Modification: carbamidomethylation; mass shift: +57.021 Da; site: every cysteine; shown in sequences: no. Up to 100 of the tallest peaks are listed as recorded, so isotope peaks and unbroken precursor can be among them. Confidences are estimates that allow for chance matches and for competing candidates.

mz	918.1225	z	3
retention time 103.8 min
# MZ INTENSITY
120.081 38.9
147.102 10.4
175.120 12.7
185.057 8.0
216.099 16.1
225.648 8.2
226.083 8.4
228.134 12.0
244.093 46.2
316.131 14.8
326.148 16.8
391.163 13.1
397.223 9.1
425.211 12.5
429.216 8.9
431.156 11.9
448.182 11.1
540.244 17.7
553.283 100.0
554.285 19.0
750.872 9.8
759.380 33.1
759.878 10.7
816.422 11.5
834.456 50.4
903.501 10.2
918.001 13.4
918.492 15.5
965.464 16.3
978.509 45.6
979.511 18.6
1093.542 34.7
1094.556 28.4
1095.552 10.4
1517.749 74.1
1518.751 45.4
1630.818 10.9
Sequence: NEFGVWEIFLPNNVDGSPAIPHGSR - fairly confident, 90%
Modified residues: none | Calculated monoisotopic mass: 2751.3405 Da | Mass error: +1.9 ppm | Matched intensity: 80% | Bonds covered: 10 of 24 | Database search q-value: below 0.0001 | Organism: Solanum lycopersicum | Measured neutral mass: 2751.346 Da | Order not fixed by the main ion series: N1-E2, V5-F9, P11-V14, G16-S17, P18-I20, P21-S24
Peak assignments: y5 at 553.28, y15 at 1517.75, y8 at 834.46, b2 at 244.09, y10 at 978.51, y15 M+1 at 1518.75, imm F at 120.08, y11 at 1093.54, y15^2 at 759.38, y5 M+1 at 554.29, y10 M+1 at 979.51, internal-PNNVD at 540.24, internal-PNN at 326.15, a2 at 216.10, internal-WE at 316.13, b3 at 391.16, y1 at 175.12, b4-NH3 at 431.16, b4 at 448.18, y16 at 1630.82, y15^2 M+1 at 759.88, y15-NH3^2 at 750.87, internal-WEI at 429.22, b2-H2O at 226.08

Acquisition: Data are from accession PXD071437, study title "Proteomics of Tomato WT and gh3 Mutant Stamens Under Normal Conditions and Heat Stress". Origin (species): Solanum lycopersicum. The sample: strain: Micro-Tom; material: stamens from 10 mm floral buds. Digestion: trypsin. Run on Q Exactive.